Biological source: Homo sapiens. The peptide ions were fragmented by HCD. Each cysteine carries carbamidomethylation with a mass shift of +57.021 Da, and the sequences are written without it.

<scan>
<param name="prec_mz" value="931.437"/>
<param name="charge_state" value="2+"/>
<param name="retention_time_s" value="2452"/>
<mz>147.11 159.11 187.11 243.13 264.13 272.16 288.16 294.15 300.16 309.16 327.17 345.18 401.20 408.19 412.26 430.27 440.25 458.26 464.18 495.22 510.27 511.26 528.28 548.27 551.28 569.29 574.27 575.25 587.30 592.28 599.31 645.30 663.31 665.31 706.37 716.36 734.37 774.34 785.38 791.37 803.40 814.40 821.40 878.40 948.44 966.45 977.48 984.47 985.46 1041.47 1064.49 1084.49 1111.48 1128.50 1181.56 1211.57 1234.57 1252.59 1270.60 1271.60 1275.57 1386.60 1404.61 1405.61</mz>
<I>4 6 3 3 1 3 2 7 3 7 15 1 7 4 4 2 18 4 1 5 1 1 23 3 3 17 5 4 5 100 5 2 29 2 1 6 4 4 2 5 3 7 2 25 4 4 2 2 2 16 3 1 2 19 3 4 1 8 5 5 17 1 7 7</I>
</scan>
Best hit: SVTGLEFSYSQAPSNM[Oxidation]K
Reliability: secure
Source protein: Solute carrier family 15 member 1 (SLC15A1, P46059)
Protein positions: 599-615
Taxon: Homo sapiens
Observed mass: 1860.859 Da
Peaks accounted for:
592.28	y5
663.31	y6
878.40	y8
528.28	y5-CH4SO
1128.50	y10
440.25	b5-H2O
1275.57	y11
569.29	b6-H2O
1041.47	y9
327.17	b4-H2O
1252.59	b12-H2O
1405.61	y12 isotope
1404.61	y12
294.15	y2
814.40	y8-CH4SO
401.20	internal-TGLE
159.11	a2
716.36	b7-H2O
587.30	b6
1271.60	b12 isotope
1270.60	b12
599.31	y6-CH4SO
791.37	y7
574.27	y5-H2O
495.22	y4
575.25	y5-NH3
1211.57	y11-CH4SO
458.26	b5
774.34	y7-NH3
734.37	b7
147.11	y1
966.45	b9-H2O
408.19	y3
243.13	internal-LE
187.11	b2
272.16	internal-TGL
1181.56	b11-H2O
300.16	internal-GLE
803.40	b8-H2O
821.40	b8
984.47	b9
1111.48	y10-NH3
288.16	b3
645.30	y6-H2O
345.18	b4
1386.60	y12-H2O